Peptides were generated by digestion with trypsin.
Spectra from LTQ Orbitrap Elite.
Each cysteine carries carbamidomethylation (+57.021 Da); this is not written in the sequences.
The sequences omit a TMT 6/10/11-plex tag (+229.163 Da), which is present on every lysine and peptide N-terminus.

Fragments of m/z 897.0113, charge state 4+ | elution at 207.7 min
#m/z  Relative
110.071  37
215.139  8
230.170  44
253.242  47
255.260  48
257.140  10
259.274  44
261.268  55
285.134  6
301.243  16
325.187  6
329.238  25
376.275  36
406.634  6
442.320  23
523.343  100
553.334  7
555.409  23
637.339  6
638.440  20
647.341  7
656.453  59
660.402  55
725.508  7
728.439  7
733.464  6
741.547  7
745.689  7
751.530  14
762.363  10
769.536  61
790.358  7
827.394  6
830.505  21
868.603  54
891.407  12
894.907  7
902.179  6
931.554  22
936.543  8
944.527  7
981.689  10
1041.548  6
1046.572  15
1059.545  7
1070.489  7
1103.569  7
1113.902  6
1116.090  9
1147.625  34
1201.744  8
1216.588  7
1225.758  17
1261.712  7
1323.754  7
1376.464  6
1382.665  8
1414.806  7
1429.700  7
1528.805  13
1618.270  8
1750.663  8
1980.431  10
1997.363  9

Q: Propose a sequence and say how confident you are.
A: VLLTIVLEDCKEPNIEITDTGLHFK
Assignment confidence: confident

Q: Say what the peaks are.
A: 523.343 = y2; 769.536 = b5; 656.453 = b4; 660.402 = y3; 868.603 = b6; 230.170 = cleaved tag; 110.071 = imm H; 376.275 = y1; 1147.625 = y8; 329.238 = b1; 555.409 = b3; 442.320 = b2; 931.554 = y6; 830.505 = y5; 638.440 = b4-H2O; 1225.758 = b9; 301.243 = a1; 1046.572 = y7; 751.530 = b5-H2O; 762.363 = internal EDCK; 981.689 = b7; 257.140 = internal HF-CO; 215.139 = internal LT; 936.543 = b12++; 647.341 = internal CKE; 1261.712 = b18-NH3++; 741.547 = a5; 325.187 = internal PNI; 285.134 = internal HF

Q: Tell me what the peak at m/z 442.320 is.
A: That peak, m/z 442.320, is b2: the first 2 residues (VL), charge 1+.

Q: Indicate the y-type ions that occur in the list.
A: y1, y2, y3, y5, y6, y7 and y8.

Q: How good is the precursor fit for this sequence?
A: Theoretical m/z 897.0109; mass error +0.5 ppm.

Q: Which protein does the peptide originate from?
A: Cytosolic prostaglandin-E synthase (MGAL_10B034793, A0A8B6CE94), residues 36 to 60.